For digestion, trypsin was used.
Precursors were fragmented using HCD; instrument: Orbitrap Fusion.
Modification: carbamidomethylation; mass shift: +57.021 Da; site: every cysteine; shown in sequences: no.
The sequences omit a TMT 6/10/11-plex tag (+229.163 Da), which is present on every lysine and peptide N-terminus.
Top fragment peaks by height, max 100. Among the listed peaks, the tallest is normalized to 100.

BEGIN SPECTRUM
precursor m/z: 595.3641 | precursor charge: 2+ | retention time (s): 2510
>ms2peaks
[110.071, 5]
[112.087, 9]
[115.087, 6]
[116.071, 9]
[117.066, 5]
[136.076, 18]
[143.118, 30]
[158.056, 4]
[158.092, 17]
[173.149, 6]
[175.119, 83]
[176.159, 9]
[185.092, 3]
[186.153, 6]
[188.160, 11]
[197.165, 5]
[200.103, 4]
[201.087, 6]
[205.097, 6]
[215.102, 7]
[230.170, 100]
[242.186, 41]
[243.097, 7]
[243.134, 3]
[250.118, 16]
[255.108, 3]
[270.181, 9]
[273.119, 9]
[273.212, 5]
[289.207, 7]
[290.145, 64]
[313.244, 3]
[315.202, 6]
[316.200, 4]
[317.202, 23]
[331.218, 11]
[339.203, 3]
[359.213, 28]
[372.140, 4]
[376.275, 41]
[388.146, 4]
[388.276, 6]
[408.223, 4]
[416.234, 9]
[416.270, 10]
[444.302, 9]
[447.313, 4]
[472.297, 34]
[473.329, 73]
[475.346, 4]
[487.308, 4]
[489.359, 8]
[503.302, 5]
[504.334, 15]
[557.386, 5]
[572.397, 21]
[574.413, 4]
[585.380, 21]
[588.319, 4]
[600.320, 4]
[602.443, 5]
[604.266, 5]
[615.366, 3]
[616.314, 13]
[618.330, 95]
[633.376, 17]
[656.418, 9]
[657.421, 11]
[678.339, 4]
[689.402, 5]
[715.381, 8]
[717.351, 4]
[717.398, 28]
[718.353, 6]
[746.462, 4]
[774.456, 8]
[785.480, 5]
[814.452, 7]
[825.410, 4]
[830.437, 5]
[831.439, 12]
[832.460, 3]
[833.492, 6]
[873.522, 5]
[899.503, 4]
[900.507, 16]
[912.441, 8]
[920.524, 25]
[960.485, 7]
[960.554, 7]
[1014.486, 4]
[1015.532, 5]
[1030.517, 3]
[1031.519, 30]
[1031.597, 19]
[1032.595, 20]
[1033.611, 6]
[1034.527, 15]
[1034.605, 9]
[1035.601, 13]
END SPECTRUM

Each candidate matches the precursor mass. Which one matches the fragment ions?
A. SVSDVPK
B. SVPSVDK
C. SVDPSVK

A (SVSDVPK).

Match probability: 99%
Ions assigned: intact tag = 230.170 | a1 = 289.207 | b1 = 317.202 | y1 = 376.275 | a2 = 388.276 | b2 = 416.270 | y2 = 473.329 | b3 = 503.302 | y3 = 572.397 | b4-H2O = 600.320 | b4 = 618.330 | a5 = 689.402 | b5 = 717.398 | y5 = 774.456 | b6 = 814.452 | y6 = 873.522